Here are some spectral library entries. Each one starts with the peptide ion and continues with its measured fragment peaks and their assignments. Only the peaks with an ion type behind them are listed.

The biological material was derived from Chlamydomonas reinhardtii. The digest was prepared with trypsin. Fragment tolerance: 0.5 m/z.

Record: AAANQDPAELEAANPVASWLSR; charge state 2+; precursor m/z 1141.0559
[
915.6:100 y8
1029.7:74 y9
1300.7:52 y12
1711.0:52 y16
1413.8:47 y13
1712.0:40 y16 13C
1171.8:37 y11
1252.6:32 b13
1110.6:28 b11
1366.7:28 b14
648.4:27 y5
719.5:26 y6
1100.7:25 y10
1414.9:22 y13 13C
1101.7:21 y10 13C
1301.7:21 y12 13C
1034.6:20 y19^2+
1367.8:18 b14 13C
1826.0:17 y17
1030.6:17 y9 13C
1253.8:17 b13 13C
1172.6:17 y11 13C
916.6:16 y8 13C
1111.4:15 b11 13C
]
How sure: almost certain, 99%

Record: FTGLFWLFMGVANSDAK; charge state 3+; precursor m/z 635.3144
[
605.3:100 y6
761.4:77 y8
534.3:52 y5
762.4:44 y8 13C
686.1:42 b12^2+
1012.6:41 b8
606.4:41 y6 13C
572.5:34 b9^2+
520.4:31 y10^2+
446.9:28 y9^2+
577.1:27 y11^2+
865.5:26 b7
704.5:26 y7
601.0:25 b10^2+
752.4:24 b6
892.5:23 y9
506.7:19 b8^2+
1200.6:19 b10
535.2:18 y5 13C
381.4:17 y8^2+
566.4:15 b5
828.7:14 y15^2+
420.2:12 y4
1143.7:11 b9
893.5:11 y9 13C
705.5:9 y7 13C
333.2:8 y3
419.3:7 b4
517.3:7 y5-17
]
How sure: almost certain, 99%

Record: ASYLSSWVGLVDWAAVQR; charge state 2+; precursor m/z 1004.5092
[
1114.7:100 y10
1115.7:67 y10 13C
845.5:51 y7
944.6:39 y8
1213.8:35 y11
876.5:34 b8-18
777.4:33 b7-18
945.6:25 y8 13C
1214.8:25 y11 13C
846.5:23 y7 13C
877.5:21 b8-18 13C
730.5:18 y6
894.5:17 b8
473.3:16 y4
1057.7:16 y9
1163.7:15 b11
544.4:14 y5
1145.7:11 b11-18
1146.6:10 b11-18 13C
1058.7:10 y9 13C
895.5:10 b8 13C
1400.9:10 y12 13C
402.4:10 y3
1399.8:9 y12
1046.6:9 b10-18
1536.9:9 b14 13C
933.5:8 b9-18
778.4:8 b7-18 13C
1705.9:8 b16
916.8:8 y16-18^2+
731.5:8 y6 13C
1535.8:8 b14
1064.6:8 b10
1486.9:8 y13
1097.7:7 y10-17
795.5:7 b7
1706.9:7 b16 13C
]
How sure: almost certain, 99%